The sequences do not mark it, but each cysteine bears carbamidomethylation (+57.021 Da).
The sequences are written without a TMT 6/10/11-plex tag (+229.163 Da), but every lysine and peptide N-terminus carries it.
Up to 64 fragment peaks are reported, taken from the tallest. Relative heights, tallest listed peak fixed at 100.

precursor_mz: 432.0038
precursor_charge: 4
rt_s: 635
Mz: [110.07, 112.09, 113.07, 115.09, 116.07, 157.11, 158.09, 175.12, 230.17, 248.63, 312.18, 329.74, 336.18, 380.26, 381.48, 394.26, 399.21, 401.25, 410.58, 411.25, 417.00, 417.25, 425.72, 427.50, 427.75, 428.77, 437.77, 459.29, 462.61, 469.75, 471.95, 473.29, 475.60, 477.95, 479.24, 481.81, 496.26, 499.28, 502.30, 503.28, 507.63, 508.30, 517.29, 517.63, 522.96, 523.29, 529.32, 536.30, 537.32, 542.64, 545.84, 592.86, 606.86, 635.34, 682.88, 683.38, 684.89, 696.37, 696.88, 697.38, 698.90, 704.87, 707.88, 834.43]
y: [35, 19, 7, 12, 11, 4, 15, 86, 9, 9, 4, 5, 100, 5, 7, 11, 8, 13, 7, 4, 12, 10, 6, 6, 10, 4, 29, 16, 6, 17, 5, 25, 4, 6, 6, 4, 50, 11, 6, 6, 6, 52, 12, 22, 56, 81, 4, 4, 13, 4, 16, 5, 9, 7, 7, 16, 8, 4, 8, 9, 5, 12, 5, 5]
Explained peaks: y1 = 175.12 | y2 = 312.18 | y3 = 399.21 | y4 = 496.26 | y4(2+) = 248.63 | y8(2+) = 469.75 | y10(3+) = 475.60 | b2(2+) = 329.74 | b3(2+) = 394.26 | b4(2+) = 437.77 | b5(2+) = 473.29 | b6(2+) = 537.32 | b7(3+) = 410.58 | b9(3+) = 471.95 | b10(3+) = 517.63 | y1-H2O = 157.11 | y1-NH3 = 158.09 | y4-NH3 = 479.24 | y5-NH3 = 635.34 | y7-NH3 = 834.43 | b4-H2O(2+) = 428.77 | b7-NH3(2+) = 606.86 | b9-NH3(2+) = 698.90 | precursor-H2O(4+) = 427.50 | precursor-NH3(4+) = 427.75 | imm. H = 110.07 | imm. R-NH3 = 112.09 | whole tag = 230.17
Plausible peptides:
1. AKESAQRPSHR: secure, 99%
Modified residues: only the fixed ones
Theoretical neutral mass: 1723.9847 Da
Precursor error: +0.8 ppm
Intensity explained: 44%
Bond coverage: 10 of 10
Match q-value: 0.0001
Protein's organism: Mus musculus
Residues the ladder does not order: none

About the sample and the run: Source organism: Mus musculus. Recorded for this sample: strain: C57BL/6N; sex: male and female mixed in TMT set. The proteins were cleaved with trypsin. Fragment spectra were generated by HCD and measured on Orbitrap Exploris 240.